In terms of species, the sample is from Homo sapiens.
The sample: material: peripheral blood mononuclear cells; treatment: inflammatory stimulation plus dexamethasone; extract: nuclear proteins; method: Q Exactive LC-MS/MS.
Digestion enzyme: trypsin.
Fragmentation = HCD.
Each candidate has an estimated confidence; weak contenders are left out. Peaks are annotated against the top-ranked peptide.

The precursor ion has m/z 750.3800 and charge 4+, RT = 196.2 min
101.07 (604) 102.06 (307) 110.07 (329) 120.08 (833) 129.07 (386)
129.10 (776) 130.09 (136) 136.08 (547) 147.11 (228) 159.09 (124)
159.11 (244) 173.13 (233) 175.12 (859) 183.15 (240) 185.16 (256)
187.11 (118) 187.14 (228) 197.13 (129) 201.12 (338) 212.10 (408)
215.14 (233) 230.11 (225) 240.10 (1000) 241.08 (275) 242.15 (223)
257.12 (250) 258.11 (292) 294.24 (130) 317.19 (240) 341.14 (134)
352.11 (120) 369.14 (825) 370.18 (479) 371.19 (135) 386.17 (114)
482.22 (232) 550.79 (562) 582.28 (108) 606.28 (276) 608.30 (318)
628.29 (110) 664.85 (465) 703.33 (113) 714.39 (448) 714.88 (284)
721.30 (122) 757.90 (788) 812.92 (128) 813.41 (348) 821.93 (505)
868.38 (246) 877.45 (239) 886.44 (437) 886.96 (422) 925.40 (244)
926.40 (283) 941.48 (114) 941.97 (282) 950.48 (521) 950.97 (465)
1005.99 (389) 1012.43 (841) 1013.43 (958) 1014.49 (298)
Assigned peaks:
175.12	y1
317.19	y3
703.33	y7
550.79	y10(2+)
608.30	y11(2+)
664.85	y12(2+)
714.39	y13(2+)
757.90	y14(2+)
821.93	y15(2+)
886.44	y16(2+)
950.48	y17(2+)
258.11	b2
628.29	b5
812.92	y15-H2O(2+)
813.41	y15-NH3(2+)
877.45	y16-H2O(2+)
941.48	y17-H2O(2+)
941.97	y17-NH3(2+)
1005.99	y18-NH3(2+)
240.10	b2-H2O
241.08	b2-NH3
369.14	b3-H2O
482.22	b4-H2O
102.06	a1
230.11	a2
159.11	int SV-CO
187.11	int SV
187.14	int TL-CO
197.13	int TL-H2O
215.14	int TL
242.15	int LQ
257.12	int QQ
101.07	immonium Q
Top hit: EQELQQTLQQEQSVLDQLRGEAEAAR as its M+1 isotope
Certainty: 90%
Modified residues: none
Molecular formula: C123H205N39O48
Calculated mass: 2996.4799 Da
Cleavages seen: 13 of 25
Protein match: Plectin (PLEC, Q15149)
Protein's organism: Homo sapiens
Measured neutral mass: 2997.491 Da (M+1 peak)
Residues whose order the peaks leave open: E1-Q2, E3-Q5, Q6-Q9, Q17-R19, G20-E23